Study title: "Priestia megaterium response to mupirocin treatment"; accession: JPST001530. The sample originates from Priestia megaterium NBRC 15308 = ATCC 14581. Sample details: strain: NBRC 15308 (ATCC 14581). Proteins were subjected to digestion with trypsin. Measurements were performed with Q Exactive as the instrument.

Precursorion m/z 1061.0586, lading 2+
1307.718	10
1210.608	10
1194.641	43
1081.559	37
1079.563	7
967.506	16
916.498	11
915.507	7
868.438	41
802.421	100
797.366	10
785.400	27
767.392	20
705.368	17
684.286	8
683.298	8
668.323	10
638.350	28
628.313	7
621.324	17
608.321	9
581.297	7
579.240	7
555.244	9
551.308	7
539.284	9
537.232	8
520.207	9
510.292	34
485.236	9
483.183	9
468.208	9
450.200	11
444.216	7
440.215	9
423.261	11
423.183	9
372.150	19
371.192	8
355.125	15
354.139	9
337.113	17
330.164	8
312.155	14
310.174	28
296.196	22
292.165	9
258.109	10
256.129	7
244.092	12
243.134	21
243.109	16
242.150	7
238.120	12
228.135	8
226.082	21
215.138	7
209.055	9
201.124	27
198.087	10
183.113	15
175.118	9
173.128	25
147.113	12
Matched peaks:
y1: 147.113
y2: 310.174
y3: 423.261
y4: 510.292
y5: 638.350
y6: 767.392
y7: 868.438
y8: 967.506
y9: 1081.559
y10: 1194.641
y11: 1307.718
b2: 201.124
y2-H2O: 292.165
y5-NH3: 621.324
b2-H2O: 183.113
b3-H2O: 296.196
b5-H2O: 539.284
b6-NH3: 668.323
b7-NH3: 797.366
a2: 173.128
internal-LE-CO: 215.138
internal-EN-H2O: 226.082
internal-LN: 228.135
internal-NQ: 243.109
internal-LE: 243.134
internal-EN: 244.092
internal-QE: 258.109
internal-SLE-H2O: 312.155
internal-SLE: 330.164
internal-ENQ-H2O: 354.139
internal-QEL: 371.192
internal-ENQ: 372.150
internal-LENQ: 485.236
Peptide call: ISLENQELLNVTEQSLYK (confidence 99%)
PTMs: none; Chemical formula: C93H153N23O33; Precursor mass error: +1.2 ppm; Matched intensity: 59%; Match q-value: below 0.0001; Protein match: Methionine aminopeptidase (map, A0A0B6AM37); Location: 115-132; Taxon: Priestia megaterium